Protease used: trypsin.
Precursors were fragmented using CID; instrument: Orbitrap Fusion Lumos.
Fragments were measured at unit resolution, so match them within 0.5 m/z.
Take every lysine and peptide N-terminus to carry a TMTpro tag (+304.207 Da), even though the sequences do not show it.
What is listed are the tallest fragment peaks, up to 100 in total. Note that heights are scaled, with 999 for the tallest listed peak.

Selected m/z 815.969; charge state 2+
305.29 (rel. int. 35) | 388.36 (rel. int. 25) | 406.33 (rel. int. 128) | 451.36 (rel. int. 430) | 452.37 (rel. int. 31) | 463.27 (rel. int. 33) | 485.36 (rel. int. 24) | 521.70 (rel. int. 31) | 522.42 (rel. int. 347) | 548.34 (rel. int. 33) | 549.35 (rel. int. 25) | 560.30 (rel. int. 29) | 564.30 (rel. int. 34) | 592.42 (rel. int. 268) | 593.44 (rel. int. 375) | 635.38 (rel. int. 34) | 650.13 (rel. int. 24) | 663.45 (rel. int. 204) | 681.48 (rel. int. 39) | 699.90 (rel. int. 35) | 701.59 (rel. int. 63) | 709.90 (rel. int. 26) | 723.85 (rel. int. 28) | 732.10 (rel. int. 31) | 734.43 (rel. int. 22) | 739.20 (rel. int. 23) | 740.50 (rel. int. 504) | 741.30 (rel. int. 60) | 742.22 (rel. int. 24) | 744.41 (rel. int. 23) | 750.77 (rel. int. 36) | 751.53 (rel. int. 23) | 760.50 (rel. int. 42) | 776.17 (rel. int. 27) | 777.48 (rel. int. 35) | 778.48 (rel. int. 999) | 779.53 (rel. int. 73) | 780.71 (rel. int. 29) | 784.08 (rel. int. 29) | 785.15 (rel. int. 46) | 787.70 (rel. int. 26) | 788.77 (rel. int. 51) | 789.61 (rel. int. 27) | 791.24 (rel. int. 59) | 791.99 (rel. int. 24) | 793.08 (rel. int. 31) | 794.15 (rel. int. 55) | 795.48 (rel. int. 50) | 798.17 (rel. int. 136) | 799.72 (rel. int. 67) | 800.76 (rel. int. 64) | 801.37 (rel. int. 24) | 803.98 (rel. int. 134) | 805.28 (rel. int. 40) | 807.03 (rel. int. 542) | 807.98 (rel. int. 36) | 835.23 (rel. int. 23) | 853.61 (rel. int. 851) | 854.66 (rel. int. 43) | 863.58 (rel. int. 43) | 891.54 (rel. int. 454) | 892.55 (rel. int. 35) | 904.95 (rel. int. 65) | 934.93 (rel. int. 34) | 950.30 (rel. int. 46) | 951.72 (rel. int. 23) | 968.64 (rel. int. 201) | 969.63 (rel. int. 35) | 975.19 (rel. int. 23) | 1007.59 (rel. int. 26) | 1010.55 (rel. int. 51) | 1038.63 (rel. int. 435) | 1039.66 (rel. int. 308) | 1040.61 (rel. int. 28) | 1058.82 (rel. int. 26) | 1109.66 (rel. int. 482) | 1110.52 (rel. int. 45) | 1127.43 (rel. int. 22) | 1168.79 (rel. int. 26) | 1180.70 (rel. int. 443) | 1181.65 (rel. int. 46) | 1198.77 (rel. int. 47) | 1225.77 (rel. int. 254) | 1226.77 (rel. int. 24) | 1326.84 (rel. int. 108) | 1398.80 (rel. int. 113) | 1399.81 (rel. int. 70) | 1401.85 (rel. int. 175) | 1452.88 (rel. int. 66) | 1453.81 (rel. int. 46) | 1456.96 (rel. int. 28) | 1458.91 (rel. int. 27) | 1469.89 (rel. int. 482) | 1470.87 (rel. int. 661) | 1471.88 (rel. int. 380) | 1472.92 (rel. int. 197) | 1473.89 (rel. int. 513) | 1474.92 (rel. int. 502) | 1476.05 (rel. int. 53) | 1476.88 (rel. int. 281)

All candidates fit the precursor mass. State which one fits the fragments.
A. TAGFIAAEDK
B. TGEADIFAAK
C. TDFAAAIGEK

TGEADIFAAK, candidate B.

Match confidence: 99%
Annotated peaks: 406.33 [b1], 451.36 [y1], 452.37 [y1+i], 463.27 [b2], 522.42 [y2], 564.30 [a3], 592.42 [b3], 593.44 [y3], 635.38 [a4], 663.45 [b4], 740.50 [y4], 760.50 [b5-H2O], 778.48 [b5], 779.53 [b5+i], 807.03 [p-H2O²⁺], 853.61 [y5], 854.66 [y5+i], 863.58 [a6], 891.54 [b6], 892.55 [b6+i], 968.64 [y6], 969.63 [y6+i], 1038.63 [b7], 1039.66 [y7], 1040.61 [y7+i], 1109.66 [b8], 1110.52 [b8+i], 1168.79 [y8], 1180.70 [b9], 1181.65 [b9+i], 1225.77 [y9], 1226.77 [y9+i]